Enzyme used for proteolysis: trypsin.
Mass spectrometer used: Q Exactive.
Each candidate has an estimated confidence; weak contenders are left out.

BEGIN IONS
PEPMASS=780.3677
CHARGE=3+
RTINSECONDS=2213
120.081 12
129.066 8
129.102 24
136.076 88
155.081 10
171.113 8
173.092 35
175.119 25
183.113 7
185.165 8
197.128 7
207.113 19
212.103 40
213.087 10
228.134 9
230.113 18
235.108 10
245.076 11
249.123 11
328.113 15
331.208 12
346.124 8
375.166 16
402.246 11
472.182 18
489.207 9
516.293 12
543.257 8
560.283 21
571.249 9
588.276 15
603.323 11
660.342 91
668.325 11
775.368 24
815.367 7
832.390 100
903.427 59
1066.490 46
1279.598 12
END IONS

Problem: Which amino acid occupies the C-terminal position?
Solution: R, that is, arginine.

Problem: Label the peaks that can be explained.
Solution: y1 +R at 175.119 | y3 +GV at 331.208 | y4 +A at 402.246 | y5 +N at 516.293 | y6 +S at 603.323 | y7 +G at 660.342 | y8 +D at 775.368 | y9 +G at 832.390 | y10 +A at 903.427 | y11 +Y at 1066.490 | y14 +GGV at 1279.598 | b2 +GA at 129.066 | b3 +V at 228.134 | y9-NH3 at 815.367 | b7-H2O at 668.325 | int. AV at 171.113 | int. YA-CO at 207.113 | int. PN at 212.103 | int. YA at 235.108 | int. DE at 245.076 | int. DET-H2O at 328.113 | int. DET at 346.124 | int. PNY at 375.166 | int. PNYGG at 489.207 | int. PNYGGV at 588.276 | Imm-Y at 136.076

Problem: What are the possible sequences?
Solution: GAVDETLPNYGGVYAGDGSNAGVR
Posterior probability: 99%

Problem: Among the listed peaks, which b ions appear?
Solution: b2 and b3.

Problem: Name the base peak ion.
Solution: At m/z 832.390: y9, corresponding to the last 9 residues (GDGSNAGVR), charge 1+.

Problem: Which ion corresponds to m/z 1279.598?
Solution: The peak at m/z 1279.598 is the ion y14, which here means the last 14 residues (GGVYAGDGSNAGVR), charge 1+.

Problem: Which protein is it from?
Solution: Pyruvate decarboxylase (AA0117_g951, A0A4Q4NXV5, Alternaria alternata), residues 259 to 282; it is shared, with other genes numbering 1.